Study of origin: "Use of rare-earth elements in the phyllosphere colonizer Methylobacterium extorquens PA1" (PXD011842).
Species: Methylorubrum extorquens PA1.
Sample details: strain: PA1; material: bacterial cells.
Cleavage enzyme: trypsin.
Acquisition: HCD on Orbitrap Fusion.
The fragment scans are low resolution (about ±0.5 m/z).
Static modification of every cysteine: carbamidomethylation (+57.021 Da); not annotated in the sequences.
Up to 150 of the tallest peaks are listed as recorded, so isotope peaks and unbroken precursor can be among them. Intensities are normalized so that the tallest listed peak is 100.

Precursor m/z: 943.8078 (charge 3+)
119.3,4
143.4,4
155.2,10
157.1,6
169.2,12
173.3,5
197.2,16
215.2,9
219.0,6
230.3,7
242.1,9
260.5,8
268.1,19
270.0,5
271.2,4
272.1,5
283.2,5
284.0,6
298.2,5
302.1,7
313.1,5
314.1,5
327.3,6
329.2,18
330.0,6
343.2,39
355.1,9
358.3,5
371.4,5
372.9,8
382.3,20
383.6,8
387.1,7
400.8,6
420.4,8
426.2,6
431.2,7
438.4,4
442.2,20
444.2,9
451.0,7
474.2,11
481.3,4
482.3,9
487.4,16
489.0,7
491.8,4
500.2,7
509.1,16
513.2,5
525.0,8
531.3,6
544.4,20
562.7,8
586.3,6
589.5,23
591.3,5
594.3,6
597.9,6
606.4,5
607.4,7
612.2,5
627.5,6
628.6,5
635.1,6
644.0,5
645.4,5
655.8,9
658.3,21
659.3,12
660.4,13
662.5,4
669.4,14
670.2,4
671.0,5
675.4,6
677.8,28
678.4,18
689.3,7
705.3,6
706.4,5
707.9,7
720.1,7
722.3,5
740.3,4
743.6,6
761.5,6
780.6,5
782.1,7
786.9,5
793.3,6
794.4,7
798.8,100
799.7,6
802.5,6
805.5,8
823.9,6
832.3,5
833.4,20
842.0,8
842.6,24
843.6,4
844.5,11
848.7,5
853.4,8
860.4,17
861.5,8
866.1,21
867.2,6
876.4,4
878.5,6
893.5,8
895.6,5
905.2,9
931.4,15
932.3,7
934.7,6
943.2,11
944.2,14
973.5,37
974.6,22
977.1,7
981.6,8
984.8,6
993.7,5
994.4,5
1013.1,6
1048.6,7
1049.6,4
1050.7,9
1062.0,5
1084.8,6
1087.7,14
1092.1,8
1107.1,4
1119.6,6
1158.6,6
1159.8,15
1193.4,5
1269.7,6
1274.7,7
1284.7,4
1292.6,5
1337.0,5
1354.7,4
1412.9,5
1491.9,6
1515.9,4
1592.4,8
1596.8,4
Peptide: TDDGAFATVAVVSPGSPVANPAFDVTPAR (secure)
PTMs: none | Monoisotopic mass: 2828.3981 Da | Error: +1.2 ppm | Explained intensity: 32% | Bond coverage: 15 of 28 | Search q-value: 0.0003 | From protein: Methylthioribose-1-phosphate isomerase (mtnA, B7KZ66) | Observed mass: 2828.402 Da
Annotation: 314.1 b3-H2O | 343.2 y3 | 442.2 b5-H2O | 444.2 y4 | 487.4 y9^2+ | 544.4 y10^2+ | 607.4 b6 | 658.3 y6 | 660.4 b7-H2O | 678.4 b7 | 798.8 y16^2+ | 805.5 y7 | 842.0 y17^2+ | 860.4 b9-H2O | 861.5 b9-H2O 13C | 876.4 y8 | 878.5 b9 | 931.4 b10-H2O | 932.3 b10-H2O 13C | 973.5 y9 | 974.6 y9 13C | 1048.6 b11 | 1049.6 b11 13C | 1087.7 y10 | 1158.6 y11 | 1354.7 y13